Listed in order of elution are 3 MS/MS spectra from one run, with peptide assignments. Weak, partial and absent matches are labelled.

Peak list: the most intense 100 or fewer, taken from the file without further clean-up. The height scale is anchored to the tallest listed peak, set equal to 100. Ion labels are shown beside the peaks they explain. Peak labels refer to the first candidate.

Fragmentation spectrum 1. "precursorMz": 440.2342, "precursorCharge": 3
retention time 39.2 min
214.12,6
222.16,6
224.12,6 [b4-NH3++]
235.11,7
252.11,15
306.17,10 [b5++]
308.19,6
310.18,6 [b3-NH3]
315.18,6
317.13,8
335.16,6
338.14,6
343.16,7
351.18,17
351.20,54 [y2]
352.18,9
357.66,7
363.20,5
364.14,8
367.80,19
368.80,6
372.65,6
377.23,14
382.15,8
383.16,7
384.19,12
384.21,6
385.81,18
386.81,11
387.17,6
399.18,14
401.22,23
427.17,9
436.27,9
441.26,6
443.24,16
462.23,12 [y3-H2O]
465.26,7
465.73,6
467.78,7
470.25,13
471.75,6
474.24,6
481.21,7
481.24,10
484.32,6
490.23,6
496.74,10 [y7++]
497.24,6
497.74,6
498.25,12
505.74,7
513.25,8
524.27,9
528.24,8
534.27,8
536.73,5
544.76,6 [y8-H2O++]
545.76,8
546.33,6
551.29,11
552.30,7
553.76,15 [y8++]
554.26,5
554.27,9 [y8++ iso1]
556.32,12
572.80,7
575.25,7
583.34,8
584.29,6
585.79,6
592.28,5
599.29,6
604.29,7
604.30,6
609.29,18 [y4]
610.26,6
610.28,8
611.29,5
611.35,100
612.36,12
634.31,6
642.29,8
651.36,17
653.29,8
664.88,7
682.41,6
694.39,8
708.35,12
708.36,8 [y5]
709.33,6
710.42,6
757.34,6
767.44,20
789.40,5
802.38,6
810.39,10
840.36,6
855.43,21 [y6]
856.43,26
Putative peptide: LVNHFVEEFK[+57.0215] (prob. 15%) or LVNHFVEE[+57.0215]FK (prob. 10%)
The fragments leave the site open.
Neutral mass: 1317.681 Da

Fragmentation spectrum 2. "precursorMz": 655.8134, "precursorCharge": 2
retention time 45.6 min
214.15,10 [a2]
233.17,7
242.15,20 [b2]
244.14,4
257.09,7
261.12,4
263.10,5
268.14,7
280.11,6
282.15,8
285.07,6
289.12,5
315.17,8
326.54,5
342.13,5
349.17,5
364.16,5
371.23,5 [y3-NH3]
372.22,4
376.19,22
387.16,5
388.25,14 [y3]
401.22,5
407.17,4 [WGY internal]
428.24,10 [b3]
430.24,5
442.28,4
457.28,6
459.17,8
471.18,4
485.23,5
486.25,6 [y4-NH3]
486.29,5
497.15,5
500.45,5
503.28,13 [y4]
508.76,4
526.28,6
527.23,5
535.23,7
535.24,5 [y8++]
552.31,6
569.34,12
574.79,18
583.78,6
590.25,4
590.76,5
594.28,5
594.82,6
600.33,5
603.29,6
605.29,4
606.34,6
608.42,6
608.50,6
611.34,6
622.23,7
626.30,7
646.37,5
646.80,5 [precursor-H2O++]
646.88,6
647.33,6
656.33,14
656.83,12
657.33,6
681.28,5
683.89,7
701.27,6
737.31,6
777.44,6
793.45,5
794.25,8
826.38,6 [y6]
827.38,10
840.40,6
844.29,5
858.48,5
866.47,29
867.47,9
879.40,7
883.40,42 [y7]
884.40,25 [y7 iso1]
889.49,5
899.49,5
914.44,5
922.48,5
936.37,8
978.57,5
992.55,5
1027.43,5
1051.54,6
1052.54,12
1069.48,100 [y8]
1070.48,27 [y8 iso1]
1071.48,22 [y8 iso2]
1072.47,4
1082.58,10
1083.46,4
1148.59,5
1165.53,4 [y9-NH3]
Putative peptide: [+57.0215]-AIWGYC[+57.0215]DQLK (prob. 65%)
Neutral mass: 1309.612 Da

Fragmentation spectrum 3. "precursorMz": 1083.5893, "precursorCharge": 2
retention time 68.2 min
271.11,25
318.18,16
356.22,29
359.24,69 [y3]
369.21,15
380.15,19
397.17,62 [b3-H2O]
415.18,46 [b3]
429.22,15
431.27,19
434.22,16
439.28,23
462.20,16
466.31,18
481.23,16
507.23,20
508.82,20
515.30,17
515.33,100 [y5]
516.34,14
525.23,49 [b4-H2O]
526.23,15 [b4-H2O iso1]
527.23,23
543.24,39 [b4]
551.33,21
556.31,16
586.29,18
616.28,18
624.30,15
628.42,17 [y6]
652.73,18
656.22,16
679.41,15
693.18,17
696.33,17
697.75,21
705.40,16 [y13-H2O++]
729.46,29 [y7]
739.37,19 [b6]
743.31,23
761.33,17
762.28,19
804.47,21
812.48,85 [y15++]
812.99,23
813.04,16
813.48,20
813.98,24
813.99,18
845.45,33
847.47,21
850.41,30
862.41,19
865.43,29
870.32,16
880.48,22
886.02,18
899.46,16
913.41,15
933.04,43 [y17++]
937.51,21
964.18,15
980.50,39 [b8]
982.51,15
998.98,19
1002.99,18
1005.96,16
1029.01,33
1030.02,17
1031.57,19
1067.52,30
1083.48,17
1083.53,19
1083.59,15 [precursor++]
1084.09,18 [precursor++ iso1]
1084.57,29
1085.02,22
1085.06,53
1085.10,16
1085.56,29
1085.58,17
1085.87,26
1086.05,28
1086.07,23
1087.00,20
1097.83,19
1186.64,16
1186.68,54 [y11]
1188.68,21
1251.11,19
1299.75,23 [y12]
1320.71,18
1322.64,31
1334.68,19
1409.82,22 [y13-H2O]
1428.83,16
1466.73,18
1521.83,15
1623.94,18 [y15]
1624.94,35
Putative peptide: [+57.0215]-EDLQPVQIQSLETLGVLAR (prob. 70%)
Neutral mass: 2165.164 Da

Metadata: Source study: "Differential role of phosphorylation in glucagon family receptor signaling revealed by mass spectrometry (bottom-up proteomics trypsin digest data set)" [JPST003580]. The specimen is from Homo sapiens. Sample conditions: strain: FreeStyle 293-F; material: cells; treatment: glucagon (1-29); dose: 1 µM; time: 10 min. Protease: trypsin.